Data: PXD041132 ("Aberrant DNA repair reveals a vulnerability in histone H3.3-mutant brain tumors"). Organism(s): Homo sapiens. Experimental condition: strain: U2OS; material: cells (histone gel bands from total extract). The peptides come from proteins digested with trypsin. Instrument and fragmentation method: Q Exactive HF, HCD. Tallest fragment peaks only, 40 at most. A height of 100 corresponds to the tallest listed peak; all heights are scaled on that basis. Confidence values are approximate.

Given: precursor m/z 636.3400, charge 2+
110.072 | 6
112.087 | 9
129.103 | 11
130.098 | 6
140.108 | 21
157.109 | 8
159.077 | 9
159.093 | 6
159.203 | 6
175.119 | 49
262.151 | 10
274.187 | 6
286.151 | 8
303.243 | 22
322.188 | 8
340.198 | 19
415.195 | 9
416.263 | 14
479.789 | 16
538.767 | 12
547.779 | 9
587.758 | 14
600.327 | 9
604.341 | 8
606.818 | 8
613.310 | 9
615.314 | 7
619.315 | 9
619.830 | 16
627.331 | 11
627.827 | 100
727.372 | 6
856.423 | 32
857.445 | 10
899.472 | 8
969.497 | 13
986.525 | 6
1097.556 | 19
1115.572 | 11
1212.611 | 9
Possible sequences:
1) REEQK(prop)ELQR [90%]
Modifications: propionylation on K5
Elemental formula: C52H90N18O19
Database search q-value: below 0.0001
Protein: Nitric oxide synthase-interacting protein (NOSIP, Q9Y314)
Taxon: Homo sapiens
What each peak is:
immonium R-NH3: 112.087
y1-H2O: 157.109
y1: 175.119
b2: 286.151
b3: 415.195
y3: 416.263
prec-H2O^2+: 627.331
prec-NH3^2+: 627.827
b5: 727.372
b6: 856.423
b7: 969.497
y7: 986.525
b8: 1097.556
y8: 1115.572